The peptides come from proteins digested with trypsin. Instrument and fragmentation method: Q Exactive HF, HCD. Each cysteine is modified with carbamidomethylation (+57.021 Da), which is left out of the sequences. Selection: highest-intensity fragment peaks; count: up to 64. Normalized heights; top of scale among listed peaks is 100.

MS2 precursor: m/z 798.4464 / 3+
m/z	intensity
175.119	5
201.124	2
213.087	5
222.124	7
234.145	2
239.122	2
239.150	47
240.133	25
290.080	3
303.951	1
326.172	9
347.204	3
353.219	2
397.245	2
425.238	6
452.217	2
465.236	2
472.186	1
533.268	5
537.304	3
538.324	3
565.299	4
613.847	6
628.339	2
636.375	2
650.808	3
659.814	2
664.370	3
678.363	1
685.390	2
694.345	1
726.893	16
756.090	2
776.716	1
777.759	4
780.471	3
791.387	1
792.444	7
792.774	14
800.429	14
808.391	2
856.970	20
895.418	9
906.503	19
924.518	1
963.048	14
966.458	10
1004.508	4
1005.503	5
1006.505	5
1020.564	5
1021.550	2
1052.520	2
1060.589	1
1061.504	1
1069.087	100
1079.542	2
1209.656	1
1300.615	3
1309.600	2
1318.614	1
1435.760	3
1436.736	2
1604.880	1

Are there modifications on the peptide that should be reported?
Modifications to report: none.

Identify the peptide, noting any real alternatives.
- QKPDIVLFPEPVRVLEGETAR	almost certain

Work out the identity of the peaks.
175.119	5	y1
201.124	2	?
213.087	5	internal-PD
222.124	7	?
234.145	2	?
239.122	2	?
239.150	47	b2-H2O
240.133	25	b2-NH3
290.080	3	?
303.951	1	?
326.172	9	internal-PDI
347.204	3	y3
353.219	2	?
397.245	2	?
425.238	6	internal-PDIV
452.217	2	b4-NH3
465.236	2	?
472.186	1	?
533.268	5	y5
537.304	3	?
538.324	3	internal-PDIVL
565.299	4	b5-NH3
613.847	6	y11²⁺
628.339	2	?
636.375	2	?
650.808	3	?
659.814	2	?
664.370	3	b6-NH3
678.363	1	y12²⁺
685.390	2	internal-PDIVLF
694.345	1	?
726.893	16	y13²⁺
756.090	2	?
776.716	1	?
777.759	4	?
780.471	3	?
791.387	1	?
792.444	7	precursor-H2O³⁺
792.774	14	precursor-NH3³⁺
800.429	14	y14²⁺
808.391	2	?
856.970	20	y15²⁺
895.418	9	?
906.503	19	y16²⁺
924.518	1	b8-NH3
963.048	14	y17²⁺
966.458	10	?
1004.508	4	?
1005.503	5	?
1006.505	5	?
1020.564	5	y18²⁺
1021.550	2	?
1052.520	2	?
1060.589	1	?
1061.504	1	?
1069.087	100	y19²⁺
1079.542	2	?
1209.656	1	y11-NH3
1300.615	3	?
1309.600	2	?
1318.614	1	?
1435.760	3	y13-NH3
1436.736	2	?
1604.880	1	?